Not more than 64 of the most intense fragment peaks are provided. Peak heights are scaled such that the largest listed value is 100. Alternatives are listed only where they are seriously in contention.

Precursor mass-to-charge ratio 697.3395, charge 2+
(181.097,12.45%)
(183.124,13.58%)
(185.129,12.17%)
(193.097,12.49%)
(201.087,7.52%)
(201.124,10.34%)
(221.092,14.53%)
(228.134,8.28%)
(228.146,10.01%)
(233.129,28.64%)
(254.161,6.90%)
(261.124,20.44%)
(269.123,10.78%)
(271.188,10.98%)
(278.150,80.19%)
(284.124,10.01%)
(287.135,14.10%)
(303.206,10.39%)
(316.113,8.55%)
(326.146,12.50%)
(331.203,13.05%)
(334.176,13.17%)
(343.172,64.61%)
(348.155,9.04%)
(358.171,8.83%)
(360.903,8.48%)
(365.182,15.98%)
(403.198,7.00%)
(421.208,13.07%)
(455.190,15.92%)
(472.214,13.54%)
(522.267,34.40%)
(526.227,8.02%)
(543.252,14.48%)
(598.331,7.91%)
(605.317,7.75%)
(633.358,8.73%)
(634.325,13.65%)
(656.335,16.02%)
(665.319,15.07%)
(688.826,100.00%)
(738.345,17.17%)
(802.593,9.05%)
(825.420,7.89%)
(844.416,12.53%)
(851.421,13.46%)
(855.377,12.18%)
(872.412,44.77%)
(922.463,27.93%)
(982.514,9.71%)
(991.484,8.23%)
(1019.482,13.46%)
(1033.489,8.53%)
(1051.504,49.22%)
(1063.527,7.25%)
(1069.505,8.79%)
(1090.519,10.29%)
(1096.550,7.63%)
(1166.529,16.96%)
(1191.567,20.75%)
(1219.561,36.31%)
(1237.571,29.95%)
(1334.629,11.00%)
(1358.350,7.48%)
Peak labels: 522.267 (y4); 738.345 (y6); 851.421 (y7); 922.463 (y8); 1051.504 (y9); 1166.529 (y10); 1237.571 (y11); 228.146 (b2); 343.172 (b3); 472.214 (b4); 543.252 (b5); 656.335 (b6); 872.412 (b8); 1019.482 (b9); 1090.519 (b10); 1219.561 (b11); 287.135 (y2-NH3); 358.171 (y3-NH3); 1033.489 (y9-H2O); 326.146 (b3-NH3); 455.190 (b4-NH3); 526.227 (b5-NH3); 855.377 (b8-NH3); 844.416 (a8); 991.484 (a9); 1191.567 (a11); 688.826 (p-NH3^2+); 185.129 (int AI); 201.087 (int EA); 201.124 (int IS); 316.113 (int ADE); 348.155 (int EFA)
Top hit: RADEAISEFAER (very strong, 99%)
Modifications: none | Elemental formula: C58H92N18O22 | Monoisotopic mass: 1392.6634 Da | Precursor error: +0.8 ppm | Matched intensity: 61% | From protein: DUF1015 domain-containing protein (CT0137, Q8KG31) | Organism: Chlorobaculum tepidum | Neutral mass: 1392.664 Da

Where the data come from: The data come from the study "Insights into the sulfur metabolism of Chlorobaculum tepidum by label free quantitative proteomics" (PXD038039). The biological source of the sample is Chlorobaculum tepidum TLS. Sample details: material: whole cell lysate; time: 40 hours post incubation. Cleavage enzyme: trypsin. Fragmentation method: HCD.